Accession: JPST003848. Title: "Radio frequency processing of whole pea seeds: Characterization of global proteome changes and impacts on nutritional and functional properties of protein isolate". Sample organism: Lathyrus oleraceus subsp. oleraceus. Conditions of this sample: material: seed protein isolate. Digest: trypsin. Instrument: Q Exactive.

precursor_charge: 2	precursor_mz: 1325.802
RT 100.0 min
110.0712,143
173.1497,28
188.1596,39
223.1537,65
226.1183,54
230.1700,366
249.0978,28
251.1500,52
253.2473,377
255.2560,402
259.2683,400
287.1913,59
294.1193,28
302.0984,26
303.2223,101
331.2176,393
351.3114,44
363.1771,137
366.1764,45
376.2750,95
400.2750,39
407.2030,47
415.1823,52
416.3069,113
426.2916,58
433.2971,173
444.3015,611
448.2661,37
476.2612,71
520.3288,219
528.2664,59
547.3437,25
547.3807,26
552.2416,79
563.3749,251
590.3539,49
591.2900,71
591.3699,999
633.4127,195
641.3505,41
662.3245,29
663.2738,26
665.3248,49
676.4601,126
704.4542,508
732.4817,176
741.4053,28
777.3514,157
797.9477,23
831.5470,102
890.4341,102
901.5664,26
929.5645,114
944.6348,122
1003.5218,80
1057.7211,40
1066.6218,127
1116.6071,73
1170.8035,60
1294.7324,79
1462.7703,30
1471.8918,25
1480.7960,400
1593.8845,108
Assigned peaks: 376.2750 y1 | 433.2971 y2 | 520.3288 y3 | 633.4127 y4 | 732.4817 y5 | 831.5470 y6 | 944.6348 y7 | 1057.7211 y8 | 1170.8035 y9 | 1471.8918 y12 | 331.2176 b1 | 444.3015 b2 | 591.3699 b3 | 704.4542 b4 | 929.5645 b6 | 1066.6218 b7 | 1294.7324 b9 | 1480.7960 b11 | 1593.8845 b12 | 426.2916 b2-H2O | 303.2223 a1 | 416.3069 a2 | 563.3749 a3 | 676.4601 a4 | 901.5664 a6 | 223.1537 HI-CO internal | 226.1183 PQ internal | 251.1500 HI internal | 302.0984 DAD internal | 363.1771 PQH internal | 366.1764 HID internal | 415.1823 IDAD internal | 476.2612 LPQH internal | 591.2900 PQHID internal | 662.3245 PQHIDA internal | 110.0712 immonium H | 230.1700 intact tag
Plausible peptides: {"[+229.1629]-TIFLPQHIDADLILVVLSGK[+229.1629]": "near certain, 99%"}
Mods: a TMT 6/10/11-plex tag on the N-terminus and a TMT 6/10/11-plex tag on K20
Molecular formula: C119[13C]8H210N26[15N]2O32
Intensity explained: 73%
Cleavages seen: 17 of 19
Precursor neutral mass: 2649.589 Da
Termini: one end was not made by the enzyme